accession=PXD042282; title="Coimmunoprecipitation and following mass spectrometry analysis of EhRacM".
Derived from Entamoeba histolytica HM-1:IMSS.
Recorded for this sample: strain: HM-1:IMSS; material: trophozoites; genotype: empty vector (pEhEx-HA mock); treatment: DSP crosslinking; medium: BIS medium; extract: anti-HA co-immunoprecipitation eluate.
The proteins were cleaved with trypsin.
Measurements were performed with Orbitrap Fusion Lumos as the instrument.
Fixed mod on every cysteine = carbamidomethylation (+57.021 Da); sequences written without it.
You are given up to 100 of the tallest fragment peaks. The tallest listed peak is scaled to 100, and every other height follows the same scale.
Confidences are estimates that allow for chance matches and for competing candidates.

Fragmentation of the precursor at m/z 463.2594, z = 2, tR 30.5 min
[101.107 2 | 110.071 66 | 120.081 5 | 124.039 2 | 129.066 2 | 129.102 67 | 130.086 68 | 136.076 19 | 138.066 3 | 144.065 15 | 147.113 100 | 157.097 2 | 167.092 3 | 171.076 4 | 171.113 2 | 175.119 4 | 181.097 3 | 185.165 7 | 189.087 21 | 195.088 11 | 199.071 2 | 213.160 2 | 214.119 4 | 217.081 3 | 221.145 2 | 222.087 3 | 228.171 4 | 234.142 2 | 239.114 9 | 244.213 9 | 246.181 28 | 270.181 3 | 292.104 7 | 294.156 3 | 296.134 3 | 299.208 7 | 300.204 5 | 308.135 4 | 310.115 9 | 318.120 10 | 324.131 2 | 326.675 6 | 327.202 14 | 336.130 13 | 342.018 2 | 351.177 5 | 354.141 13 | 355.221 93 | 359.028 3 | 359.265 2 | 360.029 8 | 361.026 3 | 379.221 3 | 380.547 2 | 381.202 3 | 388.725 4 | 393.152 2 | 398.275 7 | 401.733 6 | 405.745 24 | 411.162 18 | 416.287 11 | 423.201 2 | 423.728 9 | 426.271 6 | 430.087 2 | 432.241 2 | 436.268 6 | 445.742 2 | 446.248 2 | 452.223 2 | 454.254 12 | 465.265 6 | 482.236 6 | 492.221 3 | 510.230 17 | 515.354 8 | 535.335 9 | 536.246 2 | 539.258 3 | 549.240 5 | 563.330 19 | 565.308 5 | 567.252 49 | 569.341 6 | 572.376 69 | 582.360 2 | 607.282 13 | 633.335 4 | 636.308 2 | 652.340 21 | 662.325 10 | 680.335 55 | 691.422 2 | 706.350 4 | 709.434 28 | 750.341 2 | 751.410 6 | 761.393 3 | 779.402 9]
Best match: DTHGVGLVK
Match confidence: firm, 99%
Molecular formula: C40H68N12O13 | Share of listed intensity explained: 78% | Bonds covered: 8 of 8 | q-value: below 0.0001 | Measured neutral mass: 924.504 Da
Annotation: 101.107 Imm-K, 110.071 Imm-H, 129.102 y1-H2O, 130.086 y1-NH3, 147.113 y1, 157.097 int. GV, 167.092 int. HG-CO, 171.113 int. GL, 185.165 int. LV-CO, 189.087 a2, 195.088 int. HG, 199.071 b2-H2O, 213.160 int. LV, 214.119 int. GVG, 217.081 b2, 228.171 y2-H2O, 239.114 int. TH, 246.181 y2, 270.181 int. VGL, 294.156 int. HGV, 296.134 int. THG, 327.202 int. GVGL, 336.130 b3-H2O, 351.177 int. HGVG, 354.141 b3, 355.221 y7^2, 359.265 y3, 381.202 b8-H2O^2, 393.152 b4-H2O, 398.275 y4-H2O, 405.745 y8^2, 411.162 b4, 416.287 y4, 454.254 prec-H2O^2, 482.236 a5, 492.221 b5-H2O, 510.230 b5, 515.354 y5, 539.258 a6, 549.240 b6-H2O, 567.252 b6, 572.376 y6, 652.340 a7, 662.325 b7-H2O, 680.335 b7, 709.434 y7, 751.410 a8, 761.393 b8-H2O, 779.402 b8